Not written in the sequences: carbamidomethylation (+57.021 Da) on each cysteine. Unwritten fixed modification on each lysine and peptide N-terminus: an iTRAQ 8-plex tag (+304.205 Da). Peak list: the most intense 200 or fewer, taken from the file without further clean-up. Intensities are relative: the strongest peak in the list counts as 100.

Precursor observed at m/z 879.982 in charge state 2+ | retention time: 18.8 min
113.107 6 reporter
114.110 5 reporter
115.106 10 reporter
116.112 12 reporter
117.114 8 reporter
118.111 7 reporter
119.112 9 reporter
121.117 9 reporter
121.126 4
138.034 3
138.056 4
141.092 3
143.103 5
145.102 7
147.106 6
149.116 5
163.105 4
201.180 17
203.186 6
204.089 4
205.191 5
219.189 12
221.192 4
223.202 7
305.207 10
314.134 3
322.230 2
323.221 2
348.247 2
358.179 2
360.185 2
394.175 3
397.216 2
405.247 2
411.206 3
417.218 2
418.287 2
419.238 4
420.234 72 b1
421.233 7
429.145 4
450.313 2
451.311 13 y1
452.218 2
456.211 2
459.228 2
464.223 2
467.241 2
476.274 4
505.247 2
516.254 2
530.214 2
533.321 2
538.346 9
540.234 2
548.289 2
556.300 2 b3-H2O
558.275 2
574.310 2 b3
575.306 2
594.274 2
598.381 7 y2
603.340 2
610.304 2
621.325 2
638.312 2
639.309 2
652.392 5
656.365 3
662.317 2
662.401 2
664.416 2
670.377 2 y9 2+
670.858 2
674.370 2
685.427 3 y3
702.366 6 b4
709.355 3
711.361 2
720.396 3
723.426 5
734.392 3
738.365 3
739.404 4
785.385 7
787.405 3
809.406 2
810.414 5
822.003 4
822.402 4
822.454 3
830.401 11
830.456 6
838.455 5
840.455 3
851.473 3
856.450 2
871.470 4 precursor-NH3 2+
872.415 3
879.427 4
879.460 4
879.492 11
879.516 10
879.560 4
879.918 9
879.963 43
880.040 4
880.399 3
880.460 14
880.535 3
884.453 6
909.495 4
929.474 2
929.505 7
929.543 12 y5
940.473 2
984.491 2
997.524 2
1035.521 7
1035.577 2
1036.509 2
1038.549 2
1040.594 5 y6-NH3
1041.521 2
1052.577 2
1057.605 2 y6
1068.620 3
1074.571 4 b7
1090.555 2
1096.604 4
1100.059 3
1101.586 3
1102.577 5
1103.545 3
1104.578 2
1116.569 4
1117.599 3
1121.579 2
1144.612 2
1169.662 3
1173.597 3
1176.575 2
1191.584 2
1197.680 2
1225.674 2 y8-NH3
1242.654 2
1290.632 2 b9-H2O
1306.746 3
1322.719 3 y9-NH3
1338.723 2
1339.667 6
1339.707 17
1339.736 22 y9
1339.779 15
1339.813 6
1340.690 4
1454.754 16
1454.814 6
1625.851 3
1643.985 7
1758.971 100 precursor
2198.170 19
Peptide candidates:
#1 DPGQQPFSFK (99%)
Modified residues: only the fixed ones
Molecular formula: C67[13C]14H123N19[15N]2O22
Bonds covered: 7 of 9
Neutral mass: 1757.949 Da
Order not shown by the fragments: P2-G3, P6-F7

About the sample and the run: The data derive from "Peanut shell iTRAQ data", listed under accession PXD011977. Species: Arachis hypogaea. Experimental condition: run type: fraction series; material: shell; extract: high-pH reversed-phase peptide fraction; itraq channels: mixed treatment conditions. The peptides come from proteins digested with trypsin. Recorded on TripleTOF 5600.